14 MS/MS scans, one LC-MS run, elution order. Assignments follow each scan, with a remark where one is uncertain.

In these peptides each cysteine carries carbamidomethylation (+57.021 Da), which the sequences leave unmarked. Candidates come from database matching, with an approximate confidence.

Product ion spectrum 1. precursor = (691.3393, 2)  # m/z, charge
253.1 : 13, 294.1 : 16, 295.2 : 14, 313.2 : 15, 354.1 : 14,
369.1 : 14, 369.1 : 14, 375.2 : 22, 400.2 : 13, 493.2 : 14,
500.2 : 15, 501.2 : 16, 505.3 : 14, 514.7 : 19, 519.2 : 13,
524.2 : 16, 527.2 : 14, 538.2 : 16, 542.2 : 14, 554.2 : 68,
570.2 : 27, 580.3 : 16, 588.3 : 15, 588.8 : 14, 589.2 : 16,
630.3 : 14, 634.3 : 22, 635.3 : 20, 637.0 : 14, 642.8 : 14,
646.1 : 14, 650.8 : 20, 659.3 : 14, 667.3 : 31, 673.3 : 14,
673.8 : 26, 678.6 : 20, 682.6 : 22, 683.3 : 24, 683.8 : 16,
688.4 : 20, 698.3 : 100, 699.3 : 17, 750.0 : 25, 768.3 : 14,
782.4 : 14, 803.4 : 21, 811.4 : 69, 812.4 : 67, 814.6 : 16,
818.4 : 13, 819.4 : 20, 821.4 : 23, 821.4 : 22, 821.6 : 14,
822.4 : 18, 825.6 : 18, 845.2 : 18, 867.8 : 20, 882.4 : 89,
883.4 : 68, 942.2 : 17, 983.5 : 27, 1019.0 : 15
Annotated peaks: y(2) (294.1) | y(4) (570.2) | y(5) (698.3) | y(6) (811.4) | y(7) (882.4) | y(8) (983.5) | b(5) (500.2) | b(6)-NH3 (554.2) | b(7)-NH3 (667.3) | parent-H2O++ (682.6) | y(5) isotope (699.3)
Best hit: IGNNTAIQEM[Oxidation]FK (confidence 0.99)

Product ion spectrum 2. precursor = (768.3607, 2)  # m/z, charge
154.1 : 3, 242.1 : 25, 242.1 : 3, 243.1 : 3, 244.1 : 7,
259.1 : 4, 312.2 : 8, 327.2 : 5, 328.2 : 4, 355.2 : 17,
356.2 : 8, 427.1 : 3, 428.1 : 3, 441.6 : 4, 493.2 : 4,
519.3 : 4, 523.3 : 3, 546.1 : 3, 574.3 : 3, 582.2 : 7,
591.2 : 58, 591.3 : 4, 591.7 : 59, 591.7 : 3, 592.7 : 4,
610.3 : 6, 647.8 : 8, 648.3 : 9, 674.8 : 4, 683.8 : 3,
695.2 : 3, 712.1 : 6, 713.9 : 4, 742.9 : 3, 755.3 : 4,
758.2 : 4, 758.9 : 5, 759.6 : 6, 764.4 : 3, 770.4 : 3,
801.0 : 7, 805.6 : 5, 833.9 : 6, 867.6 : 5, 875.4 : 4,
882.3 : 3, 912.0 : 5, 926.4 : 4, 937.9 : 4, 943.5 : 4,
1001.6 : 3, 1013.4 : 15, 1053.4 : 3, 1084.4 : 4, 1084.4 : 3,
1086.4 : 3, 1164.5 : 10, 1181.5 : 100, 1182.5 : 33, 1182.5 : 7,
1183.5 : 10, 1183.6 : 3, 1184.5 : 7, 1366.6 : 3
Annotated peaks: y(8) (926.4) | y(9) (1013.4) | y(10) (1084.4) | y(11) (1181.5) | y(11)++ (591.7) | y(12)++ (648.3) | b(3) (242.1) | b(4) (355.2) | b(6) (523.3) | b(7) (610.3) | y(4)-NH3 (493.2) | y(11)-NH3 (1164.5) | b(9)-H2O (764.4) | a(4) (327.2) | y(11) isotope (1182.5)
Best hit: AVALPASGDDEEYAK (confidence 0.90)

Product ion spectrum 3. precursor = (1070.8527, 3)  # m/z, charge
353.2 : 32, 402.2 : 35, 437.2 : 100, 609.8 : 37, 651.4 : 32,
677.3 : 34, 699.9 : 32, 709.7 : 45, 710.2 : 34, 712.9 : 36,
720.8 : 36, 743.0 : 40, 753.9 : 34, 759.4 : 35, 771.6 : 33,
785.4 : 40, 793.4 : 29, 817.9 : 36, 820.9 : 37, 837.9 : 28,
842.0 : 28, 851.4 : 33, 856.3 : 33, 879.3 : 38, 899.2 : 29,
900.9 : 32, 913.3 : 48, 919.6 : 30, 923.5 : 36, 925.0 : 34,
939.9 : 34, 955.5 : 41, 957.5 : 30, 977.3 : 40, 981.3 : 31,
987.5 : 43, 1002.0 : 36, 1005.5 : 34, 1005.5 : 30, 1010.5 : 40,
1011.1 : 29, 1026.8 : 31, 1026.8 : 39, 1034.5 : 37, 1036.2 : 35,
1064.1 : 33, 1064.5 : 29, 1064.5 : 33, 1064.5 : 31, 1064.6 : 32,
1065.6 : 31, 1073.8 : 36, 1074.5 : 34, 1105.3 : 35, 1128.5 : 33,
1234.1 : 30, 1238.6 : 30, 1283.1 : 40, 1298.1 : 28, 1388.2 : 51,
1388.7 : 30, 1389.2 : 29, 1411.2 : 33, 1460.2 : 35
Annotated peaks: y(7) (785.4) | y(13)++ (793.4) | y(14)++ (851.4) | b(19)+++ (771.6) | b(15)++ or y(14)-H2O++ (842.0) | y(8) or y(15)++ (899.2)
Best hit: DAVEPVMTFFYIPDGHLK[GG]HNHLSAMAR (confidence 0.50); or none of these (confidence 0.50)

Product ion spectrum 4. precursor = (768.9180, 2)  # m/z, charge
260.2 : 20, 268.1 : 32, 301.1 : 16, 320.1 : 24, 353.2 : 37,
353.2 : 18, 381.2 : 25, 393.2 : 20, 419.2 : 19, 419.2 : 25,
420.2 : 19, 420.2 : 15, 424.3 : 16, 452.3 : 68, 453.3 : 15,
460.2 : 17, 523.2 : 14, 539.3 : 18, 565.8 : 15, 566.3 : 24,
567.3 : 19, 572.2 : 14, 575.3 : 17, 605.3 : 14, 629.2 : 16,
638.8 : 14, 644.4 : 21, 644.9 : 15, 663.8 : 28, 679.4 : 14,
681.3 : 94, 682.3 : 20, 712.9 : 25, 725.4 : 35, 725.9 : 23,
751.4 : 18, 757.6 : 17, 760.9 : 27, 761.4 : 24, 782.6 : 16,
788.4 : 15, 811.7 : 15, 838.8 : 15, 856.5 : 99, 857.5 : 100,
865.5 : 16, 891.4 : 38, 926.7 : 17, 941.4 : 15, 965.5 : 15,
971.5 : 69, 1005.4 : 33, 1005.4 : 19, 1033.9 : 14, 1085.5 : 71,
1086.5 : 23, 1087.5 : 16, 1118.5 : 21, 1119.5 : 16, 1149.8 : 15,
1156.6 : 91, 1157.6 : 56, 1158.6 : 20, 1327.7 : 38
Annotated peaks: y(2) (260.2) | y(4) (460.2) | y(6) (644.4) | y(8) (856.5) | y(9) (971.5) | y(10) (1085.5) | y(11) (1156.6) | y(13)++ (663.8) | b(3) (268.1) | b(4) (381.2) | b(5) (452.3) | b(6) (566.3) | b(7) (681.3) | b(8)-NH3 (761.4) | a(4) (353.2) | a(5) (424.3) | b(5) isotope (453.3) | b(7) isotope (682.3) | y(10) isotope (1086.5) | y(11) isotope (1157.6)
Best hit: PLGLANDPDALAELK (confidence 0.99)

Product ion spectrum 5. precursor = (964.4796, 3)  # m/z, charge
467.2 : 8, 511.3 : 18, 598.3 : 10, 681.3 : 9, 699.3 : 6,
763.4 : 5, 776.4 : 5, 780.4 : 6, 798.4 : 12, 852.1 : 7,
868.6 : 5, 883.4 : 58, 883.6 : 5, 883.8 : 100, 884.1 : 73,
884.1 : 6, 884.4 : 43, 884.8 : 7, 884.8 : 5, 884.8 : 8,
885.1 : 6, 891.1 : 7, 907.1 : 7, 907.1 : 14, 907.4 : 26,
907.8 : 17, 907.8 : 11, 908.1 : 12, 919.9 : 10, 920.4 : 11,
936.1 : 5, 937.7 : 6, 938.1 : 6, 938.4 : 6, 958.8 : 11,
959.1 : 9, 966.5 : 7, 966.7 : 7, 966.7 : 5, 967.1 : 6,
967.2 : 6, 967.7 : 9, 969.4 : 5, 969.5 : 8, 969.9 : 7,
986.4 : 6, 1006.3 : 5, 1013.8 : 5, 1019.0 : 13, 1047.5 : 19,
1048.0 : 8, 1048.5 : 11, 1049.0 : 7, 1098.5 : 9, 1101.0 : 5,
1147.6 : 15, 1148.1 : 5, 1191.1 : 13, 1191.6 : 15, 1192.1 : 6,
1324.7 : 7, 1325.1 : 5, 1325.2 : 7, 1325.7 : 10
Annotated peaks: y(7) (681.3) | y(19)++ (920.4) | y(20)++ (969.5) | y(21)++ (1019.0) | y(22)++ (1047.5) | y(25)++ (1191.6) | y(28)++ (1324.7) | y(28)+++ (883.8) | y(29)+++ (907.4) | b(6) (511.3) | b(7) (598.3) | b(8) (699.3) | b(9) (798.4) | y(9)-H2O (938.4) | b(9)-H2O (780.4) | y(24)++ or b(25)-H2O++ (1147.6) | parent-H2O+++ (958.8)
Best hit: ATAPGLSTVGVVGMGAMGHGIAQM[Oxidation]TAAAGYK (confidence 0.30); or ATAPGLSTVGVVGMGAM[Oxidation]GHGIAQMTAAAGYK (confidence 0.30); or ATAPGLSTVGVVGM[Oxidation]GAMGHGIAQMTAAAGYK (confidence 0.25)

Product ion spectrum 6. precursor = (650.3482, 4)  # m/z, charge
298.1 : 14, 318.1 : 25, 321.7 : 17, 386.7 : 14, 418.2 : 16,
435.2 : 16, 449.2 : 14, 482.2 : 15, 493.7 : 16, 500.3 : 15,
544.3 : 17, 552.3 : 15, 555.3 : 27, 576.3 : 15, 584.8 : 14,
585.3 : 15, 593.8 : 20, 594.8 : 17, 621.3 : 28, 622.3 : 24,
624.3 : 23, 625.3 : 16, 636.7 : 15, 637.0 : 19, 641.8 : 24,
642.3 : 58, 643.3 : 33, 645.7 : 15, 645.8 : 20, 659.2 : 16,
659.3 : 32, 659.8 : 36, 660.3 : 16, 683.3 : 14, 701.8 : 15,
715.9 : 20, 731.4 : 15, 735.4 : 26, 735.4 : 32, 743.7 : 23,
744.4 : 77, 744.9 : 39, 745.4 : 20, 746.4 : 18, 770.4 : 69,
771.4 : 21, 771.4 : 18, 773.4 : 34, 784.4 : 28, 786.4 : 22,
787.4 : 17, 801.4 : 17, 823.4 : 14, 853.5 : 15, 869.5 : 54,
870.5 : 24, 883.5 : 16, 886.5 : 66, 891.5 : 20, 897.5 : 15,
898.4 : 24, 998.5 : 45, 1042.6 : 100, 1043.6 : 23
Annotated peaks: y(4) (418.2) | y(5) (555.3) | y(6) (642.3) | y(6)++ (321.7) | y(7) (770.4) | y(8) (869.5) | y(8)++ (435.2) | y(9) (998.5) | y(12)++ (641.8) | b(8) (883.5) | b(11)++ (593.8) | b(12)++ (659.8) | b(13)++ (715.9) | b(14)++ (744.4) | b(15)++ (801.4) | y(6)-H2O (624.3) | b(14)-H2O++ (735.4) | parent-H2O++++ (645.8) | y(6) isotope (643.3) | y(7) isotope (771.4) | y(8) isotope (870.5)
Best hit: EIKN[Deamidated]GRLAMTAMLGLEVQSHITGK (confidence 0.45); or EIKN[Deamidated]GRLAMTAMLGLEVQSHLTGK (confidence 0.45)

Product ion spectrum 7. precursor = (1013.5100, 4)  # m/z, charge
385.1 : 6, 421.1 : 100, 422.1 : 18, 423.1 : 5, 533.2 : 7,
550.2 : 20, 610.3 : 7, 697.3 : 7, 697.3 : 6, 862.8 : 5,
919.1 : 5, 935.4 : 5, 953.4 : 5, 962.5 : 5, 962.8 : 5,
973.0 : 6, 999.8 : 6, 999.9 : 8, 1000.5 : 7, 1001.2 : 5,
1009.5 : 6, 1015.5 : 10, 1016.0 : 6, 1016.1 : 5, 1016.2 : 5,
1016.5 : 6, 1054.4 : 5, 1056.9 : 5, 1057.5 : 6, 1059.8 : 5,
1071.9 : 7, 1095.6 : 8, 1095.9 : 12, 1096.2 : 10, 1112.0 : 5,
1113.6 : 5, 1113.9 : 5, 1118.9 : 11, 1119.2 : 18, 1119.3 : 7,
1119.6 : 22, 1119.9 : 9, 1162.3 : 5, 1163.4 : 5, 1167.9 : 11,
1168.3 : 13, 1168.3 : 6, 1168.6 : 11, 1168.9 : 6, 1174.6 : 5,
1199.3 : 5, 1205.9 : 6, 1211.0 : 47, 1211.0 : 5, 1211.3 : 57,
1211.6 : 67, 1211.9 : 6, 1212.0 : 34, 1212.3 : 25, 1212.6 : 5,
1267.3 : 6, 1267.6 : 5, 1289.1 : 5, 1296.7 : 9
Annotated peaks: y(4) (421.1) | y(5) (550.2) | y(9) (953.4) | y(10) (1054.4) | y(12) (1296.7) | y(22)++ (1212.0) | b(5) (610.3) | b(27)+++ (999.9) | b(30)+++ (1095.6) | b(32)+++ (1168.3) | b(33)+++ (1211.3) | y(9)-H2O (935.4) | b(9)-H2O (1000.5) | y(31)+++ or b(31)+++ (1118.9) | y(4) isotope (422.1)
Best hit: IHFVLSSYAPIISAEKAYHEQLSVAEITNAAFEPASM[Oxidation] (confidence 0.90)

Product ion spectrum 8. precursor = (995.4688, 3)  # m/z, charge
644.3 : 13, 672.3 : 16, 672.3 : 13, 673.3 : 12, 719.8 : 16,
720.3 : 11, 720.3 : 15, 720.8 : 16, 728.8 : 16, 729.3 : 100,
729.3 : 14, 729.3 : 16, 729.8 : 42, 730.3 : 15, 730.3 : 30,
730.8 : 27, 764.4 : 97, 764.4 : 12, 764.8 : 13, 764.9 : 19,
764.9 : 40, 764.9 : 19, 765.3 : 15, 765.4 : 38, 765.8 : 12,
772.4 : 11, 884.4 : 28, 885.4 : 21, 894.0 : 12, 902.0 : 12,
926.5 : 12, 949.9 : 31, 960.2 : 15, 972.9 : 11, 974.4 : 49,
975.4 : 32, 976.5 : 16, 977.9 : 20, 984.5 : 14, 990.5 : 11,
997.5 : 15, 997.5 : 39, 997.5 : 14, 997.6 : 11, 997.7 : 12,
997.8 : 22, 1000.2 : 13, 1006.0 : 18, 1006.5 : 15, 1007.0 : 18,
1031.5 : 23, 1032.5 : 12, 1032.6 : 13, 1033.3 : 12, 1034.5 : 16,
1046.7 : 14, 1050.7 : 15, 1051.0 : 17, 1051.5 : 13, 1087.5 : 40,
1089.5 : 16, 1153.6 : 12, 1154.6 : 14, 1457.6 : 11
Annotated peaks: y(8) (974.4) | y(9) (1087.5) | y(12) (1457.6) | y(12)++ (729.8) | y(18)++ (1051.0) | b(7) (884.4) | b(8) (1031.5) | b(12)++ (728.8) | b(13)++ (764.4) | b(16)++ (949.9) | b(17)++ (1006.0) | y(8) isotope (975.4) | b(8) isotope (1032.5)
Best hit: SDERPLWFPNTLAPSWLN[Deamidated]GEYYGDR (confidence 0.85); or none of these (confidence 0.15)

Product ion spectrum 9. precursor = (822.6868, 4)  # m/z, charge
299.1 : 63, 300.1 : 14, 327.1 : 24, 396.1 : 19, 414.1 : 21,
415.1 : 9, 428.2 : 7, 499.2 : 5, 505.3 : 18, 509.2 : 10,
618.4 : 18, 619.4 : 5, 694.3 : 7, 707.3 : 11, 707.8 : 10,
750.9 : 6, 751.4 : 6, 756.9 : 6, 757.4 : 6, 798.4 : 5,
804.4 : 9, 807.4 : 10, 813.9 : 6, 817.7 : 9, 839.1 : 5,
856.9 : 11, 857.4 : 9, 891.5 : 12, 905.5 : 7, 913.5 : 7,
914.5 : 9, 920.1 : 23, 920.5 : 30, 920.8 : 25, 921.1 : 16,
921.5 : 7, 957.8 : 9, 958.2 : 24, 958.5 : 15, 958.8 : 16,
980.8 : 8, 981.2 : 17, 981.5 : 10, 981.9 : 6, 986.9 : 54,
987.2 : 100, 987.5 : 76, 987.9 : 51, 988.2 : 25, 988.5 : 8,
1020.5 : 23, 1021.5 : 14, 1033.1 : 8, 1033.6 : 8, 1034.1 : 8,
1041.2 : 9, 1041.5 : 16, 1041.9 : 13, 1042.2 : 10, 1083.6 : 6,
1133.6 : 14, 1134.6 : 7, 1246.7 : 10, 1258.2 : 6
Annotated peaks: y(5) (505.3) | y(6) (618.4) | y(7) (804.4) | y(8) (905.5) | y(9) (1020.5) | y(10) (1133.6) | y(11) (1246.7) | y(19)++ (1033.1) | y(20)++ (1083.6) | y(26)+++ (920.5) | y(27)+++ (958.2) | y(28)+++ (987.2) | b(2) (327.1) | b(3) (414.1) | b(3)-H2O (396.1) | b(4)-H2O (509.2) | a(2) (299.1) | a(4) (499.2) | y(16)++ or y(25)+++ (891.5) | parent-H2O++++ (817.7) | y(6) isotope (619.4) | y(9) isotope (1021.5) | y(10) isotope (1134.6)
Best hit: YYSISSAPIHTPGEVHSLVLIDTWITLSGK at M+3 (confidence 0.99)

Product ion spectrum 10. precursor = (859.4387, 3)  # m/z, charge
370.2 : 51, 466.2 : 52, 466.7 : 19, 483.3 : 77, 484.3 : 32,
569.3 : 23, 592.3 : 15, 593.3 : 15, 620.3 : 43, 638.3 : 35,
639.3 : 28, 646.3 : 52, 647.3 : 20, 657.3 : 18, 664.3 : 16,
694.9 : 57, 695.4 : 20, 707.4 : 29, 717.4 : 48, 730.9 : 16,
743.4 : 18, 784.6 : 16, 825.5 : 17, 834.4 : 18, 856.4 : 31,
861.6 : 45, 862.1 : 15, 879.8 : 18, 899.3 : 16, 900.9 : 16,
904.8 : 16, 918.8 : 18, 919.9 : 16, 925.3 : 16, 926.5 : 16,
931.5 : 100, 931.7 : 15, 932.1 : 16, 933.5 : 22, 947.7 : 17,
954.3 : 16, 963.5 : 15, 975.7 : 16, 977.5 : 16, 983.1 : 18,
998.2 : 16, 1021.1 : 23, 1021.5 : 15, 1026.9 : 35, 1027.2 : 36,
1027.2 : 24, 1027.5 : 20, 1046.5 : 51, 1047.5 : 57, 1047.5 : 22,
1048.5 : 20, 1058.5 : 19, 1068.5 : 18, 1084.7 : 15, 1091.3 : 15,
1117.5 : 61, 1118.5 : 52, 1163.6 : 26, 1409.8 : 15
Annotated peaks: y(5) (620.3) | y(7) (834.4) | y(8) (931.5) | y(8)++ (466.2) | y(9) (1046.5) | y(10) (1117.5) | y(20)++ (1047.5) | b(5) (370.2) | b(6) (483.3) | b(7) (646.3) | b(8) (717.4) | b(14)++ (638.3) | b(15)++ (694.9) | b(16)++ (730.9) | b(6) isotope (484.3) | b(7) isotope (647.3) | y(10) isotope (1118.5)
Best hit: GGAALLYASSALAELAADPTLTEDQK (confidence 0.90)

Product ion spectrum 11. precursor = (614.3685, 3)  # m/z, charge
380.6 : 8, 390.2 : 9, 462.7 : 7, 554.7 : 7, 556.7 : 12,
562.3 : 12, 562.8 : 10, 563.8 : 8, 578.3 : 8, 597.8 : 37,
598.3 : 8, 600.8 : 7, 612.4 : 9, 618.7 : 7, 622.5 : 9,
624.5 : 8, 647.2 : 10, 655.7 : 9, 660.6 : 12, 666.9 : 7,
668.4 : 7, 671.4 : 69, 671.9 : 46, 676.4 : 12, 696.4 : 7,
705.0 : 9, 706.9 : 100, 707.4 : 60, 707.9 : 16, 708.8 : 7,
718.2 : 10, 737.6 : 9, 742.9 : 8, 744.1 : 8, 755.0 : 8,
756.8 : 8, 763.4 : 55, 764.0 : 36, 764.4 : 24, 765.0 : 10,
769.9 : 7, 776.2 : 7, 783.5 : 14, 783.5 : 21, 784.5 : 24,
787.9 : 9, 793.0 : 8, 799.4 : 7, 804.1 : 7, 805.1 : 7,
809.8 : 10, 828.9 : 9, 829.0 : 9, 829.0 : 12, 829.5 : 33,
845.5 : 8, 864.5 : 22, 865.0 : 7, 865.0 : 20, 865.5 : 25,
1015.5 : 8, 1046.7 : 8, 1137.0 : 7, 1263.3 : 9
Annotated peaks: y(7) (783.5) | y(11)++ (562.3) | y(12)++ (597.8) | y(13)++ (671.4) | y(14)++ (706.9) | y(15)++ (763.4) | y(16)++ (829.5) | y(17)++ (865.0) | b(6) (647.2) | b(7) (718.2) | b(12)++ (578.3) | y(6)-H2O (668.4) | y(8)-NH3 (865.5)
Best hit: LAMLAFAGALVPELLRGV (confidence 0.70); or none of these (confidence 0.30)

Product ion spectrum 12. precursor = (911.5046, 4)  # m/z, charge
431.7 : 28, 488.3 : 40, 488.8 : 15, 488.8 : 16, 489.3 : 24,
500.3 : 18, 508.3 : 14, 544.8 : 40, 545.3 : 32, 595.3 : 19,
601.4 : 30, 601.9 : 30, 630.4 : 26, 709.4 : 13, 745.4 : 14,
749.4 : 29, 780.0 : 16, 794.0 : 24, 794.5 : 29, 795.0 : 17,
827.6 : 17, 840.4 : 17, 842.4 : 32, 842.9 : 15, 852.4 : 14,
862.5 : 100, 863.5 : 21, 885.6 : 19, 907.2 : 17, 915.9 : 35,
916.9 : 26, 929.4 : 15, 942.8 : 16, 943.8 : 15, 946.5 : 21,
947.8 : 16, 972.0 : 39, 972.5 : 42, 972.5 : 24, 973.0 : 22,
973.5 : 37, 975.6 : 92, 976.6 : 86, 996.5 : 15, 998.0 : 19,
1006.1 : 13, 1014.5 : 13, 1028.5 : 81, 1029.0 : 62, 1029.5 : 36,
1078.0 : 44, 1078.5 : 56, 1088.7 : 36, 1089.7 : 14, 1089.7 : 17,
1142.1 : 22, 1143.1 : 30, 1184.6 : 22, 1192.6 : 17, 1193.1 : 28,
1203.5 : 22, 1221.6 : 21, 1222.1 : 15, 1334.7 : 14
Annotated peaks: y(17)++ (842.4) | y(18)++ (915.9) | y(19)++ (972.5) | y(20)++ (1028.5) | y(21)++ (1078.5) | y(22)++ (1142.1) | y(23)++ (1192.6) | y(24)++ (1221.6) | y(25)+++ (852.4) | b(7) (749.4) | b(8) (862.5) | b(8)++ (431.7) | b(9) (975.6) | b(9)++ (488.3) | b(10) (1088.7) | b(10)++ (544.8) | b(11)++ (601.4) | b(15)++ (794.0) | y(10)-H2O or b(27)+++ (946.5) | b(10) isotope (1089.7)
Best hit: LVHAQSILLILGTQVLLM[Oxidation]GAAEAYRTGNGLGNFGK at M+1 (confidence 0.45); or LVHAQSILLILGTQVLLM[Oxidation]GAAEAYRTGN[Deamidated]GLGNFGK (confidence 0.30); or LVHAQSILLILGTQVLLM[Oxidation]GAAEAYRTGNGLGN[Deamidated]FGK (confidence 0.10); or none of these (confidence 0.15)

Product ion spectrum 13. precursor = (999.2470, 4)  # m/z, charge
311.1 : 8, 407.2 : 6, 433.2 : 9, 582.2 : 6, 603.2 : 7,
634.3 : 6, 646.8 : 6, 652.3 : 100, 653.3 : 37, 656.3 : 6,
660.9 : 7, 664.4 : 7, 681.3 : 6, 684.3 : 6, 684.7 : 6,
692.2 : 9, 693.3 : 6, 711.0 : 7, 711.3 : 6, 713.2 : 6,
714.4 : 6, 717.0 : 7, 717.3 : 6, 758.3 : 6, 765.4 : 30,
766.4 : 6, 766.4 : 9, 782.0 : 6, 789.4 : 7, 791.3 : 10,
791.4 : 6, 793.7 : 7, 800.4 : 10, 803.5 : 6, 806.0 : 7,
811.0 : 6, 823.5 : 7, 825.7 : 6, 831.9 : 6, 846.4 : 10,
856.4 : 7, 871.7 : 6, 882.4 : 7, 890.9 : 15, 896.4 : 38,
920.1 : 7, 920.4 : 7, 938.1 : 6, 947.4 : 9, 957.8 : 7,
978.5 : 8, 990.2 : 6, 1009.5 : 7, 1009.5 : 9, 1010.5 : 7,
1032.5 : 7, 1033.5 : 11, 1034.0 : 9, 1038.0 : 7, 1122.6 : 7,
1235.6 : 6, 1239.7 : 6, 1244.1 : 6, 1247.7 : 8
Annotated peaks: y(5) (652.3) | y(6) (765.4) | y(7) (896.4) | y(8) (1009.5) | y(9) (1122.6) | y(10) (1235.6) | y(11)++ (646.8) | b(6) (692.2) | b(17)++ (791.3) | b(20)++ (890.9) | b(21)++ (947.4) | b(23)++ (1033.5) | y(5)-H2O (634.3) | b(5)-H2O (603.2) | b(19)-H2O++ (846.4) | y(5) isotope (653.3) | y(6) isotope (766.4) | y(8) isotope (1010.5)
Best hit: EM[Oxidation]QSEAGAAGALHGALAAGAIATTFTASQGLLLMIPNMYK at M+1 (confidence 0.60); or EM[Oxidation]QSEAGAAGALHGALAAGAIATTFTASQ[Deamidated]GLLLMIPNMYK (confidence 0.20); or none of these (confidence 0.20)

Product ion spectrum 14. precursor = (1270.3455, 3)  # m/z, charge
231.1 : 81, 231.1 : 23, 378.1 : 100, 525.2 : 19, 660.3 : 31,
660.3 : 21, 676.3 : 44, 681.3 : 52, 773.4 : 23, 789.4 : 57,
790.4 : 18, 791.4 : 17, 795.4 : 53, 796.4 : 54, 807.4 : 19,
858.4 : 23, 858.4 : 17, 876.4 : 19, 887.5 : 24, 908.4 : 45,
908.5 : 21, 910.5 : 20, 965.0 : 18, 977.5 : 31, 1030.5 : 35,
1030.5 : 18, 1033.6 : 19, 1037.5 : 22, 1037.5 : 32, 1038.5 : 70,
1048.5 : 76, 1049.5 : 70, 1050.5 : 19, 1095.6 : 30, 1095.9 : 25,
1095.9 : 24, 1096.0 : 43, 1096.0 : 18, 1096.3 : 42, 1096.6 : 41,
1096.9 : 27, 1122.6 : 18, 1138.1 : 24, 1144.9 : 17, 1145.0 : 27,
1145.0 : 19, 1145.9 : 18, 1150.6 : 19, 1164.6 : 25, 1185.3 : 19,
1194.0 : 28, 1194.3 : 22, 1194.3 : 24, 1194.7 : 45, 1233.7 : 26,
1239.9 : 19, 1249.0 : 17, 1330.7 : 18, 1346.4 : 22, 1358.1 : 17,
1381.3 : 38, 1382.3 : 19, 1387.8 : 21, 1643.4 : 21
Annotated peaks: y(2) (231.1) | y(3) (378.1) | y(4) (525.2) | y(5) (681.3) | y(6) (795.4) | y(7) (908.4) | y(8) (1037.5) | y(9) (1150.6) | y(21)++ (1233.7) | y(24)++ (1381.3) | b(5) (676.3) | b(6) (789.4) | b(7) (876.4) | b(8) (977.5) | b(9) (1048.5) | b(20)++ (1138.1) | b(7)-H2O (858.4) | b(9)-H2O (1030.5) | b(21)-H2O++ (1164.6) | b(6) isotope (790.4)
Best hit: YFTTYLSTAPVVAVLWFTLTASLLIEINRFFPD (confidence 0.90)

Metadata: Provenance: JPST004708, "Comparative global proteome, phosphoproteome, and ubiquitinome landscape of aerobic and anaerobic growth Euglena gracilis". The origin of the sample is Euglena gracilis. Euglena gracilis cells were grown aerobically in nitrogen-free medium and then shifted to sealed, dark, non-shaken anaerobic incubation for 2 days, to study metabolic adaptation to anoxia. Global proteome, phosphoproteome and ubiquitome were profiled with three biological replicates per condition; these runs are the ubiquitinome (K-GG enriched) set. The sample: strain: NIES-48; material: cells; treatment: anaerobic (sealed, dark, no shaking, 2 days); medium: nitrogen-free modified Cramer-Myers medium pH 3.5; extract: K-epsilon-GG ubiquitin remnant peptide enrichment; method: timsTOF HT, 60 min gradient, DDA. The protease here was trypsin. Fragment tolerance: 0.5 m/z.